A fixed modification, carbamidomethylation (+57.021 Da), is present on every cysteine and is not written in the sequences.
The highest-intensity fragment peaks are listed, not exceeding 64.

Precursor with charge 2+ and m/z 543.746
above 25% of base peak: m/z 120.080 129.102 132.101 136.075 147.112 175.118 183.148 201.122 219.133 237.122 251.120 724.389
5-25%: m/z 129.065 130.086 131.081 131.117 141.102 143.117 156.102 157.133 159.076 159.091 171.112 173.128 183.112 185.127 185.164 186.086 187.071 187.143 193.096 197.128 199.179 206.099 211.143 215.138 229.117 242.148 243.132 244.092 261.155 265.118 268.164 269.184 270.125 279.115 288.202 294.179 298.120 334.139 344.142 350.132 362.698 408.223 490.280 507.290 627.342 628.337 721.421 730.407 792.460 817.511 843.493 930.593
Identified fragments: y1 = 132.10; y2 = 219.13; b2 = 279.12; y2-H2O = 201.12; a2 = 251.12; int(GEG) = 244.09; int(FGE) = 334.14; F immonium = 120.08
Candidate: MFFGEGQASL - tentative

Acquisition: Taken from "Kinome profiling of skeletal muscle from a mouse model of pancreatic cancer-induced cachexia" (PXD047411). The sample was obtained from Mus musculus. Experimental condition: strain: C57BL/6J; material: quadriceps muscle; extract: multiplexed kinase inhibitor bead enrichment. Protein cleavage by trypsin. Instrument: Q Exactive HF (fragmentation by HCD).